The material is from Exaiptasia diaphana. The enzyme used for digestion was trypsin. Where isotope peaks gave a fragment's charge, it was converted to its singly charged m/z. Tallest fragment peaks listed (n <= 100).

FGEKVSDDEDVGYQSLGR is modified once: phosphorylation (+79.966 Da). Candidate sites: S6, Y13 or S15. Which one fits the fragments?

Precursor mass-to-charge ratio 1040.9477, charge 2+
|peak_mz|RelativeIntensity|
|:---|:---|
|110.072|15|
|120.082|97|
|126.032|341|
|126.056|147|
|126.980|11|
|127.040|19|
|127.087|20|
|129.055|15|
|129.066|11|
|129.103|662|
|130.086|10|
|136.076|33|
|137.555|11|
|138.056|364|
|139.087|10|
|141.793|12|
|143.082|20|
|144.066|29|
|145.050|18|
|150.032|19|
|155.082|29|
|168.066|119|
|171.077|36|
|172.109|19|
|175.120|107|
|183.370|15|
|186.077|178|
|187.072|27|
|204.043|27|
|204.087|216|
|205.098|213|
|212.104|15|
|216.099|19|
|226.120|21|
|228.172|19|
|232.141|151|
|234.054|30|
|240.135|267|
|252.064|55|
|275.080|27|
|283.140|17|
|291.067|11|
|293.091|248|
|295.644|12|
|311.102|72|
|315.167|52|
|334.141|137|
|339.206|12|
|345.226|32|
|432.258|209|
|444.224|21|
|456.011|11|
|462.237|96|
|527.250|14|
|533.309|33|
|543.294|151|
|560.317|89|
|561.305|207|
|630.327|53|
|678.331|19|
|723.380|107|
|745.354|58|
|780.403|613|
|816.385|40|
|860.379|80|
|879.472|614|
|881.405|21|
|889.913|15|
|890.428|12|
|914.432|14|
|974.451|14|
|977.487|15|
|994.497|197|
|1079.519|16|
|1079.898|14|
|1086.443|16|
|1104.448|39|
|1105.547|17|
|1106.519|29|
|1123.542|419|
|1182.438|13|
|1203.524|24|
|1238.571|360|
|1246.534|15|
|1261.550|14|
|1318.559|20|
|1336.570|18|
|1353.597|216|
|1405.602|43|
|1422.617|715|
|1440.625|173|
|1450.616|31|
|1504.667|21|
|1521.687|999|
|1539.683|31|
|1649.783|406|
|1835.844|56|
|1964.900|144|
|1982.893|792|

The position is S6, as in FGEKVS(ph)DDEDVGYQSLGR. When tested against y7 at 780.403, y8 at 879.472 and y10 at 1123.542, the placement at S6 holds and the placement at Y13 does not. Compatible with y7 at 780.403, y8 at 879.472 and y10 at 1123.542: S6. Not compatible: S15.

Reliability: 99%
Fragment assignments:
ion	m/z
y14-H3PO4	1521.687
y13-H3PO4	1422.617
y8	879.472
y7	780.403
y10	1123.542
y15-H3PO4	1649.783
y11	1238.571
y12	1353.597
b2	205.098
y4	432.258
b5	561.305
y9	994.497
y2	232.141
b5-H2O	543.294
b3	334.141
y1	175.120
y6	723.380
immonium F	120.082
b4	462.237
y5	560.317
b8-H3PO4	860.379
b7-H3PO4	745.354
y17-H3PO4	1835.844
b6-H3PO4	630.327
int(GEK)	315.167
b10-H3PO4	1104.448
immonium Y	136.076
a5	533.309
y3	345.226
y10-NH3	1106.519
int(GE)	187.072
b11-H3PO4	1203.524
b4-H2O	444.224
int(KV)	228.172
int(QS)	216.099
y12-NH3	1336.570
y16-H3PO4^2	889.913